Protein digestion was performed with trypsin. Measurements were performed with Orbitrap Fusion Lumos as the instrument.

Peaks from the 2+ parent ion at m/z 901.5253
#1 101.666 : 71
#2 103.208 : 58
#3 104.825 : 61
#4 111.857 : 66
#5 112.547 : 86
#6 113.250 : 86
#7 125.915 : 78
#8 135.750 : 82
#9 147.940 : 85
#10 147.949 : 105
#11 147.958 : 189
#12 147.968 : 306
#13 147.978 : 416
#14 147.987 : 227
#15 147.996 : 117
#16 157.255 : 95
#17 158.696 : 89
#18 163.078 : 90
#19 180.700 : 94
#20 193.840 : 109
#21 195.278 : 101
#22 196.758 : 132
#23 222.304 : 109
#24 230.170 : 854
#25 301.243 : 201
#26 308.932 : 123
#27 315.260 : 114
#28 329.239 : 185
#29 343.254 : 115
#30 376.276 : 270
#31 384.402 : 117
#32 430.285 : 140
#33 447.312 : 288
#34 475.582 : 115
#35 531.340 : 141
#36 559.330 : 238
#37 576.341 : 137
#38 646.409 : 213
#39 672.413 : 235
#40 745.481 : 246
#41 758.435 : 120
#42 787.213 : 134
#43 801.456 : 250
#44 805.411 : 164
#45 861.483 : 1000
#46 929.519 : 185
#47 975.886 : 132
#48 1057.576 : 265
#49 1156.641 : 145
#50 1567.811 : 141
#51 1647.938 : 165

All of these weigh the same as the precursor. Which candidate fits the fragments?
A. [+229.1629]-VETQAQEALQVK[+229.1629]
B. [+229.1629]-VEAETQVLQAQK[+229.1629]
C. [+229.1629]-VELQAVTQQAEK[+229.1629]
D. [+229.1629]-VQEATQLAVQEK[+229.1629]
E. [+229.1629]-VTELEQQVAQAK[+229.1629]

E. Matched b and y ion counts: 4 for A, 2 for B, 2 for C, 3 for D and 12 for E.

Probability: 99%
Ions assigned: intact tag = 230.17, y2 = 447.31, y1 = 376.28, b7 = 1057.58, b5 = 801.46, y5 = 745.48, b3 = 559.33, b4 = 672.41, y4 = 646.41, a1 = 301.24, b1 = 329.24, b6 = 929.52, b8 = 1156.64, b2 = 430.29